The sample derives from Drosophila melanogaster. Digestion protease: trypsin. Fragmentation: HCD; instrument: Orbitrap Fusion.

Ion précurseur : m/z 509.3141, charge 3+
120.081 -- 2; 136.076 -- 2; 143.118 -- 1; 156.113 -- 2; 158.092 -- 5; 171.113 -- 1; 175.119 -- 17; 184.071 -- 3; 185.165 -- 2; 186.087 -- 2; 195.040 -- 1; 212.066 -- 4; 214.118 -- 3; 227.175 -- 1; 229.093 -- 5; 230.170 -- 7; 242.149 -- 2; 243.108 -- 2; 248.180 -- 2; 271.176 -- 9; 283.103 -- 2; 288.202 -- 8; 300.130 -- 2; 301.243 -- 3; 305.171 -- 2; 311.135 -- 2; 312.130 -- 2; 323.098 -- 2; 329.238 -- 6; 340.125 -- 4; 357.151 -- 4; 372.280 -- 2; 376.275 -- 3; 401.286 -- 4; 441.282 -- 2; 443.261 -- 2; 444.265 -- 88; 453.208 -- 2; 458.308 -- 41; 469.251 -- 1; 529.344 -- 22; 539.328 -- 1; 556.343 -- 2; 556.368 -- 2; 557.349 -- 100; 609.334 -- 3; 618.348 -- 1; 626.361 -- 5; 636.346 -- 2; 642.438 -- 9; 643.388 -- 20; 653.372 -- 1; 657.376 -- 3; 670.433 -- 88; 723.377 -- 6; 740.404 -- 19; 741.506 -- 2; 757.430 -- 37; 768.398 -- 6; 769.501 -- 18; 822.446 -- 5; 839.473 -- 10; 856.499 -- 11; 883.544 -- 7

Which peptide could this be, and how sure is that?
1. [+229.1629]-VDILVNNAGILR | secure, 99%

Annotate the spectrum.
int. GI-28 143.118, y1-17 158.092, int. GI 171.113, y1 175.119, int. NA 186.087, int. VN 214.118, int. IL 227.175, int. NN 229.093, whole tag 230.170, int. AGI 242.149, int. NAG 243.108, y2-17 271.176, y2 288.202, int. NNA 300.130, a1 301.243, b1 329.238, int. NNAG 357.151, y3 401.286, y4-17 441.282, b2 444.265, y4 458.308, y5 529.344, b3 557.349, y6-17 626.361, a4 642.438, y6 643.388, b4 670.433, y7-17 740.404, a5 741.506, y7 757.430, b5 769.501, y8-17 839.473, y8 856.499, b6 883.544

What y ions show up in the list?
y1, y2, y3, y4, y5, y6, y7 and y8.